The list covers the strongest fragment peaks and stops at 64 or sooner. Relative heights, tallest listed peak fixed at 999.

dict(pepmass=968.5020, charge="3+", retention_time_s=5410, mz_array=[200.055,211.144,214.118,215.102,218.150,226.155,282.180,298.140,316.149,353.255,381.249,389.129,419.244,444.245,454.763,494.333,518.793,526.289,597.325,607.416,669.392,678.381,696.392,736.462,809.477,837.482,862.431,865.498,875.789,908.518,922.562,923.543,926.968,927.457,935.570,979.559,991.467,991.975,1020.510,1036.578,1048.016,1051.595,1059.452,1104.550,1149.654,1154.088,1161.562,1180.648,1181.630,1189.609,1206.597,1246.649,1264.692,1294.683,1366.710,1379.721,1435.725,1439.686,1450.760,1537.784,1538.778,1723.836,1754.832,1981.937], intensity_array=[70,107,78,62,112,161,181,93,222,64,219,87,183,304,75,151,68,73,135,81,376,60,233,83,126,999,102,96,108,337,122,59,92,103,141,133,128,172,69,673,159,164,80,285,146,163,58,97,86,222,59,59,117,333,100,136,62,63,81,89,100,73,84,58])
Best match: VN[Deamidated]TPIAVLLEEGESADDIGAAPAPKPEAK
Confidence in the match: 95%
PTMs: deamidation on N2
Formula: C127H207N31O46
Precursor error: +1.0 ppm
Explained intensity: 86%
Protein: Acetyltransferase component of pyruvate dehydrogenase complex (Pden_3890, A1B8W2)
Location: 70-98
Species: Paracoccus denitrificans
Order not fixed by the main ion series: V1-N2, P4-I5, G12-E13, P22-A23, P24-K25, P26-E27, A28-K29
Marked peaks: 218.150 y2, 444.245 y4, 669.392 y6, 837.482 y8, 419.244 y8^2, 908.518 y9, 454.763 y9^2, 979.559 y10, 1036.578 y11, 518.793 y11^2, 1149.654 y12, 1264.692 y13, 1379.721 y14, 1450.760 y15, 1537.784 y16, 1723.836 y18, 862.431 y18^2, 1981.937 y20, 991.467 y20^2, 1048.016 y21^2, 1104.550 y22^2, 1154.088 y23^2, 1189.609 y24^2, 1294.683 y26^2, 215.102 b2, 316.149 b3, 526.289 b5, 597.325 b6, 696.392 b7, 809.477 b8, 922.562 b9, 1051.595 b10, 1180.648 b11, 1366.710 b13, 1754.832 b17, 298.140 b3-H2O, 678.381 b7-H2O, 1435.725 b14-H2O, 211.144 int PI, 226.155 int PK, 282.180 int PIA, 381.249 int PIAV, 389.129 int SADD, 494.333 int PIAVL, 607.416 int PIAVLL, 991.975 y20^2 iso1, 1538.778 y16 iso1

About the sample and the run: Species: Paracoccus denitrificans SD1. Conditions of this sample: material: cells. Digestion protease: trypsin. Spectra from Orbitrap Exploris 480, fragmentation method HCD.